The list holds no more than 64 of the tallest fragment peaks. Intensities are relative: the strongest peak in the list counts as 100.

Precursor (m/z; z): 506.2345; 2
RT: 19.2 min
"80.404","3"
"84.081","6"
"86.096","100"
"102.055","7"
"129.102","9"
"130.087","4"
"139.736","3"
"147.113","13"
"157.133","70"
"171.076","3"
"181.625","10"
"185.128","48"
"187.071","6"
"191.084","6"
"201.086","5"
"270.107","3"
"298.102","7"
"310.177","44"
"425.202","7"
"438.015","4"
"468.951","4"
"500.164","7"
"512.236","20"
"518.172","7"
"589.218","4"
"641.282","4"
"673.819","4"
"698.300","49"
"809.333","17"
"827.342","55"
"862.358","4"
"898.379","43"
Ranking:
  LAEGESDYK	very strong
Formula: C43H66N10O18; Explained intensity: 88%; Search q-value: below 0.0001; Measured neutral mass: 1010.454 Da; Order taken from the database: none
Fragment ions: imm L/I 86.096 | a2+ 157.133 | y7+ 827.342 | y6+ 698.300 | b2+ 185.128 | y2+ 310.177 | y8+ 898.379 | y4+ 512.236 | y7-H2O+ 809.333 | y1+ 147.113 | y1-H2O+ 129.102 | y3+ 425.202 | imm E 102.055 | internal EG 187.071 | imm K-NH3 84.081 | internal AE 201.086 | y5+ 641.282 | y1-NH3+ 130.087

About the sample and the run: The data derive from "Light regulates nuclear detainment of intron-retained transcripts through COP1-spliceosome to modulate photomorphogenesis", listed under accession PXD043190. Derived from Arabidopsis thaliana. Sample details: genotype: DCS1 overexpression (YFP tag); treatment: immunoprecipitation bait DCS1 (YFP tag). The enzyme used for digestion was trypsin. MS/MS on Orbitrap Fusion, fragmentation by HCD.